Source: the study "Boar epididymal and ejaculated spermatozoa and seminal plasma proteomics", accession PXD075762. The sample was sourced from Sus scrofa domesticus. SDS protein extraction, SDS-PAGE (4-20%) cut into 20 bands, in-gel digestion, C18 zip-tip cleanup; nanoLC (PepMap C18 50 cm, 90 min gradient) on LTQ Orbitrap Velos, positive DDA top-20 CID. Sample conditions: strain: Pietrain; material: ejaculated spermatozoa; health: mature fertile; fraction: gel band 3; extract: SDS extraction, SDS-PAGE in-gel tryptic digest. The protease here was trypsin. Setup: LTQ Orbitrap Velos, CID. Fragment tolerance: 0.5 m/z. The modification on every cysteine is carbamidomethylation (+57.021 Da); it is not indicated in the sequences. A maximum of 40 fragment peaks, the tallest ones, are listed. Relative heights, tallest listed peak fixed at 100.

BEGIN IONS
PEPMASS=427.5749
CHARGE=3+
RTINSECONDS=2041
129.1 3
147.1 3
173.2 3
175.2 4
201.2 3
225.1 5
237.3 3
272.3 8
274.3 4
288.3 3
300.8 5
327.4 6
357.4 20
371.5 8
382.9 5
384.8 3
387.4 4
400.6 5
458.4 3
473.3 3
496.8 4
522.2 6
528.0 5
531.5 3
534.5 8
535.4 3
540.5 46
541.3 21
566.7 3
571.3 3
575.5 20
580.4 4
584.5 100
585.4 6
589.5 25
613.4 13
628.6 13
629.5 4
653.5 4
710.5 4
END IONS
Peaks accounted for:
147.1	y1
540.5	y4
653.5	y5
327.4	y5++
710.5	y6
584.5	y10++
201.2	b2
458.4	b4
571.3	b5
628.6	b6
371.5	b7++
575.5	y10-H2O++
173.2	a2
541.3	y4 iso1
629.5	b6 iso1
Top hit: LSKELGLETYK
Reliability: 99%
Modified residues: none; Monoisotopic mass: 1279.7024 Da; Bonds covered: 7 of 10; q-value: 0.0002; Precursor neutral mass: 1279.703 Da